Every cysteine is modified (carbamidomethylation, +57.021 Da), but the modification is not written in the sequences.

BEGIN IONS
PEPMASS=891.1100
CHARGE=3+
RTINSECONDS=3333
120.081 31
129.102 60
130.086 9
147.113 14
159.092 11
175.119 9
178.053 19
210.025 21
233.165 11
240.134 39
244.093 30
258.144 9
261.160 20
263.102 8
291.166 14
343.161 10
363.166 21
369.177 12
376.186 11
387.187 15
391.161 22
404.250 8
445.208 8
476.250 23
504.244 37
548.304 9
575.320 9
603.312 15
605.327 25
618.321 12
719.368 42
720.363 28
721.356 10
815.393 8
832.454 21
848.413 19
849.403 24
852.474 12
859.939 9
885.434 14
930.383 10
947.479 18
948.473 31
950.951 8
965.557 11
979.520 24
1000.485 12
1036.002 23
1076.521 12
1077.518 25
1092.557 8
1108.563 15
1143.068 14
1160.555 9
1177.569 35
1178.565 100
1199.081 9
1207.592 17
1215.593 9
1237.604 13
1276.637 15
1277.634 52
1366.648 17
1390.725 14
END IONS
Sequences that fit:
1) EKETLAVNYEKEEEFLTNELSR (prob. 0.99)
Mods: none | Elemental formula: C116H183N29O43 | Matched intensity: 34% | Bond coverage: 14 of 21 | Protein match: Coiled-coil domain-containing protein 6 (CCDC6, Q16204) | Measured neutral mass: 2670.308 Da
Labelled peaks:
ion	m/z
y6	719.368
b2-H2O	240.134
b10	1177.569
imm F	120.081
y8	979.520
int(FLTN)	476.250
y17++	1036.002
y7	832.454
y20++	1207.592
y11	1366.648
y9	1108.563
b3	387.187
y19++	1143.068
p-NH3+++	885.434
y10	1237.604
y5	618.321
y16++	1000.485
b3-H2O	369.177
b2	258.144
b10-NH3	1160.555
y1	175.119
y20-NH3++	1199.081
y15++	950.951

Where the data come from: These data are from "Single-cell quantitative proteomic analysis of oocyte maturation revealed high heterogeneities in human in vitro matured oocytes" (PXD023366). The biological material was derived from Homo sapiens. Sample conditions: material: oocyte (single cell); time: metaphase II; treatment: in vitro maturation. enzyme=trypsin. Acquired on Q Exactive HF with HCD.